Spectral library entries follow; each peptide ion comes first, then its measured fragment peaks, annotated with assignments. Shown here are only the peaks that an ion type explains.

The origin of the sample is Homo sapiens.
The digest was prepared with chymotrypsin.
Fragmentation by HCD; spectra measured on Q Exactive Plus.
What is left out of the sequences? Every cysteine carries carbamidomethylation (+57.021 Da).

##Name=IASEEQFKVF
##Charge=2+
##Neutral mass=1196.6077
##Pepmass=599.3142
│ peak_mz │ INTENSITY (%) │ Ion │
│ 120.081 │ 88 │ immonium F │
│ 157.134 │ 54 │ a2 │
│ 166.086 │ 100 │ y1 │
│ 185.129 │ 43 │ b2 │
│ 217.082 │ 11 │ SE internal │
│ 265.154 │ 12 │ y2 │
│ 276.170 │ 15 │ FK internal │
│ 393.251 │ 13 │ y3 │
│ 474.182 │ 9 │ SEEQ internal │
│ 540.319 │ 10 │ y4 │
│ 797.419 │ 7 │ y6 │
│ 1013.493 │ 21 │ y8 │
│ 1084.534 │ 15 │ y9 │
Assignment confidence: very strong

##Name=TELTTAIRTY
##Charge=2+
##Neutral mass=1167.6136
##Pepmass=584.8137
│ peak_mz │ INTENSITY (%) │ Ion │
│ 102.055 │ 6 │ immonium E │
│ 136.076 │ 25 │ immonium Y │
│ 182.081 │ 7 │ y1 │
│ 187.144 │ 7 │ LT-CO internal │
│ 197.129 │ 4 │ LT-H2O internal │
│ 203.102 │ 63 │ a2 │
│ 213.087 │ 14 │ b2-H2O │
│ 215.139 │ 11 │ LT internal │
│ 231.097 │ 100 │ b2 │
│ 283.128 │ 4 │ y2 │
│ 326.171 │ 6 │ b3-H2O │
│ 344.181 │ 12 │ b3 │
│ 439.227 │ 11 │ y3 │
│ 445.229 │ 4 │ b4 │
│ 552.313 │ 19 │ y4 │
│ 623.351 │ 26 │ y5 │
│ 724.398 │ 46 │ y6 │
│ 825.445 │ 68 │ y7 │
│ 920.518 │ 5 │ y8-H2O │
│ 938.531 │ 58 │ y8 │
Assignment confidence: very strong